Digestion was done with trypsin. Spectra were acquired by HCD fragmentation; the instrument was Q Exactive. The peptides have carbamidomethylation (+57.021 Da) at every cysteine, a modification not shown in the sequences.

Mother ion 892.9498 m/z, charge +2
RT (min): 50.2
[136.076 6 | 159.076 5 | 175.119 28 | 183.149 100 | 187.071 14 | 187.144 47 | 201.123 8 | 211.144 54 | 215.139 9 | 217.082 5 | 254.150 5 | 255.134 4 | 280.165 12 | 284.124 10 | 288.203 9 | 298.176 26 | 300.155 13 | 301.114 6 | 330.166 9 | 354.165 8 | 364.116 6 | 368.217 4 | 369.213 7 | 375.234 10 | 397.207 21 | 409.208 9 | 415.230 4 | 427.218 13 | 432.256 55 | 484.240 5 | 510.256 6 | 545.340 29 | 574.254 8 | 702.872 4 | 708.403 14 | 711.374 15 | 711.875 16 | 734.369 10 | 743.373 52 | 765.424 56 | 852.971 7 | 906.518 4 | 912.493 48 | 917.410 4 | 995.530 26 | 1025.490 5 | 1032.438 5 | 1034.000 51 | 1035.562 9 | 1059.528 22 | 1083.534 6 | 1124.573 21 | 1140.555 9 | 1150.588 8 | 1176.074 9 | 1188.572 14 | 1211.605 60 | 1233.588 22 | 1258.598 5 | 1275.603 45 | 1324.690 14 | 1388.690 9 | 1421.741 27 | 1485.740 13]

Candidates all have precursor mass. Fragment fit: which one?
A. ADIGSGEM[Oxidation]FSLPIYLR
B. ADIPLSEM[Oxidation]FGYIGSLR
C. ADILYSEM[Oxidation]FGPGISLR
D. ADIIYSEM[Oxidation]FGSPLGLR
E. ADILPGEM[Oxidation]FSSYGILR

Answer: B, ADIPLSEM[Oxidation]FGYIGSLR.

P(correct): 0.99
Peak assignments: 175.119 = y1 | 288.203 = y2 | 375.234 = y3 | 432.256 = y4 | 545.340 = y5 | 708.403 = y6 | 765.424 = y7 | 912.493 = y8 | 1059.528 = y9 | 1188.572 = y10 | 1275.603 = y11 | 1388.690 = y12 | 1485.740 = y13 | 743.373 = y13^2 | 187.071 = b2 | 300.155 = b3 | 397.207 = b4 | 415.230 = y4-NH3 | 995.530 = y9-CH4SO | 1124.573 = y10-CH4SO | 1211.605 = y11-CH4SO | 1324.690 = y12-CH4SO | 1421.741 = y13-CH4SO | 711.374 = y13-CH4SO^2 | 734.369 = y13-H2O^2 | 159.076 = a2 | 369.213 = a4 | 183.149 = internal IP-CO | 201.123 = internal LS | 211.144 = internal IP | 217.082 = internal SE | 280.165 = internal PLS-H2O | 298.176 = internal PLS | 330.166 = internal LSE | 364.116 = internal SEM[Oxidation] | 427.218 = internal PLSE | 574.254 = internal PLSEM[Oxidation] | 136.076 = immonium Y | 711.875 = y13-CH4SO^2 13C